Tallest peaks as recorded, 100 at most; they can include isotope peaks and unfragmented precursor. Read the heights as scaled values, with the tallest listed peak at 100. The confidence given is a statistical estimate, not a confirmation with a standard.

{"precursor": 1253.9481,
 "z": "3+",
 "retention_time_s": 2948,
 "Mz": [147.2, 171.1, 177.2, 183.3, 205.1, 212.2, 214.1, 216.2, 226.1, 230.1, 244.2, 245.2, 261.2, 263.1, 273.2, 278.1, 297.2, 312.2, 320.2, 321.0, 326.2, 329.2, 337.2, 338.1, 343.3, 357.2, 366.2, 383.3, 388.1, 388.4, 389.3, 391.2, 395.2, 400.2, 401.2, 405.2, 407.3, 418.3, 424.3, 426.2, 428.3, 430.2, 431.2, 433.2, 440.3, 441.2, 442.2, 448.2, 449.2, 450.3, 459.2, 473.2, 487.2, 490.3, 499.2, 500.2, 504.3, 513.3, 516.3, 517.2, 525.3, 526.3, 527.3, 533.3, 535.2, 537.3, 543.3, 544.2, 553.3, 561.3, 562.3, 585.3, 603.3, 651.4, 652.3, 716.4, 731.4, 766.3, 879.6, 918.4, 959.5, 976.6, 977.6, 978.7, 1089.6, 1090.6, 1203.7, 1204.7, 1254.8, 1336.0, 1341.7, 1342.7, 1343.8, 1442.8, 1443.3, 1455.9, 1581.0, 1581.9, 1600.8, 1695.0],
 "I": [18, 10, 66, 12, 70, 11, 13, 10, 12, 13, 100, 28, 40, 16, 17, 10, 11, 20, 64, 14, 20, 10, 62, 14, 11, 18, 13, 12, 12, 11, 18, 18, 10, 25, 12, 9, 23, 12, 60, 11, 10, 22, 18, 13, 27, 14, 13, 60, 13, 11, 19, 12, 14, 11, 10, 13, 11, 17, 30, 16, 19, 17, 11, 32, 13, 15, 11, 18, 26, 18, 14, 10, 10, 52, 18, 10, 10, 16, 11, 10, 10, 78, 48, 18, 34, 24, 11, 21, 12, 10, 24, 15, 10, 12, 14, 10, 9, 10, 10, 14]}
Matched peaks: 147.2 (y1) | 261.2 (y2) | 424.3 (y3) | 537.3 (y4) | 651.4 (y5) | 326.2 (y5++) | 766.3 (y6) | 879.6 (y7) | 440.3 (y7++) | 976.6 (y8) | 1089.6 (y9) | 1204.7 (y10) | 1341.7 (y11) | 205.1 (b2) | 320.2 (b3) | 448.2 (b4) | 561.3 (b5) | 244.2 (y2-NH3) | 407.3 (y3-NH3) | 959.5 (y8-NH3) | 430.2 (b4-H2O) | 543.3 (b5-H2O) | 731.4 (b7-H2O) | 177.2 (a2) | 449.2 (b4 iso1) | 652.3 (y5 iso1) | 1090.6 (y9 iso1) | 1342.7 (y11 iso1)
Peptide matches: {"GFDQISTQTIGSSNIEQTHFNIHDLPIDNIYNK": "secure"}
Molecular formula: C165H251N45O56 | Theoretical neutral mass: 3758.8176 Da | Mass error: +1.3 ppm | Explained intensity: 46% | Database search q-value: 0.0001 | Precursor neutral mass: 3758.822 Da | Order not shown by the fragments: G1-F2, S6-I22

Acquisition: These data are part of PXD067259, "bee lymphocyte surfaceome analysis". The biological material was derived from Apis mellifera. Experimental condition: material: hemocytes; extract: cell-surface tryptic shaving peptides. Protein digestion was performed with trypsin. Measured on Orbitrap Exploris 240 (HCD). Low-resolution MS/MS; allow 0.5 m/z on fragment masses.